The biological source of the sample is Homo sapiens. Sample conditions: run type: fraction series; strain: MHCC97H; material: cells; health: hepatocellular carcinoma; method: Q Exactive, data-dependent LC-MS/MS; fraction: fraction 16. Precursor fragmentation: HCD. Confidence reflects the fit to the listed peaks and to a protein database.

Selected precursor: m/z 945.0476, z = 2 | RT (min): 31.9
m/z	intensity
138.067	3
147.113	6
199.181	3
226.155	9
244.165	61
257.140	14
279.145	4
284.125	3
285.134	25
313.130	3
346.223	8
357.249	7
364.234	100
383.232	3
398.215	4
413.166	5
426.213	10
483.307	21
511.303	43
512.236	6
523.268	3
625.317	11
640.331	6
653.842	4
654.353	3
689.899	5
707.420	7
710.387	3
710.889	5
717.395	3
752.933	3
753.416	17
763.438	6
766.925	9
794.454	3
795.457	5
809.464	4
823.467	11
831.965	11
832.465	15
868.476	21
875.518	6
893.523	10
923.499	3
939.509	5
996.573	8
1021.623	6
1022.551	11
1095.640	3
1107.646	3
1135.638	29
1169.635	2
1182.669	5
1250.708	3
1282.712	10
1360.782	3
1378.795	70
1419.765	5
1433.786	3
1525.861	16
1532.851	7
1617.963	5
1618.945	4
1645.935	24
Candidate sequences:
* LIHFPVSVKPGEEVIPK (very high)
PTMs: none
Explained intensity: 81%
Interpreted peaks:
* 147.113 = y1
* 199.181 = a2
* 226.155 = y2-H2O
* 244.165 = y2
* 257.140 = internal HF-CO
* 284.125 = internal PGE
* 285.134 = internal HF
* 346.223 = b3-H2O
* 357.249 = y3
* 364.234 = b3
* 398.215 = internal IHF
* 413.166 = internal PGEE
* 483.307 = a4
* 511.303 = b4
* 512.236 = internal PGEEV
* 625.317 = internal PGEEVI
* 689.899 = y13²⁺
* 707.420 = b6
* 717.395 = b13²⁺
* 753.416 = y7-H2O
* 763.438 = y14²⁺
* 766.925 = b14²⁺
* 794.454 = b7
* 823.467 = b15²⁺
* 831.965 = y15²⁺
* 832.465 = y15²⁺+i
* 868.476 = y8
* 875.518 = b8-H2O
* 893.523 = b8
* 996.573 = y9
* 1021.623 = b9
* 1095.640 = y10
* 1182.669 = y11
* 1360.782 = y13-H2O
* 1378.795 = y13
* 1433.786 = b13
* 1525.861 = y14
* 1532.851 = b14
* 1645.935 = b15